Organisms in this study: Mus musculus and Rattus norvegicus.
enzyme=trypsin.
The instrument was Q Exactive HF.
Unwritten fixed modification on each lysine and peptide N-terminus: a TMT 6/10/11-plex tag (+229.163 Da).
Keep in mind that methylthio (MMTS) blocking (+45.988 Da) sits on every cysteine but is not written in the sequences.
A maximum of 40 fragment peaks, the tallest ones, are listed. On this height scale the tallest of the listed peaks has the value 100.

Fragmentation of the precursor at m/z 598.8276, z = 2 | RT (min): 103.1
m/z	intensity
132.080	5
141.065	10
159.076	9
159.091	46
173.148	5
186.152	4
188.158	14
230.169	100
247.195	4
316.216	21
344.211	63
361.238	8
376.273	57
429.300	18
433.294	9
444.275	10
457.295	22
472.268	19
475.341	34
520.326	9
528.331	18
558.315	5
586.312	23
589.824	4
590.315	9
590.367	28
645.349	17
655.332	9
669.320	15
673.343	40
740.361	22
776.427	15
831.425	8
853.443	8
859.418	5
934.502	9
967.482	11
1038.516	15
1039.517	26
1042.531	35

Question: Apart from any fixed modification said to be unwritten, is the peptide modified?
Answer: Negative.

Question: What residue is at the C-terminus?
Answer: Lysine (K).

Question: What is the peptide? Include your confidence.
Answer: NIACSGK (high, 99%)

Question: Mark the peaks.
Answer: 230.169 whole tag | 344.211 b1 | 376.273 y1 | 740.361 y5 | 457.295 b2 | 316.216 a1 | 528.331 b3 | 429.300 a2 | 669.320 y4 | 590.315 precursor-17^2 | 433.294 y2 | 520.326 y3 | 853.443 y6 | 589.824 precursor-18^2
Probable second peptide in the scan: NQNSWGTGEDVK, charge 3, m/z 598.31; its peaks: 472.268 b2 | 475.341 y2 | 586.312 b3 | 590.367 y3 | 673.343 b4 | 776.427 y5 | 859.418 b5 | 934.502 y7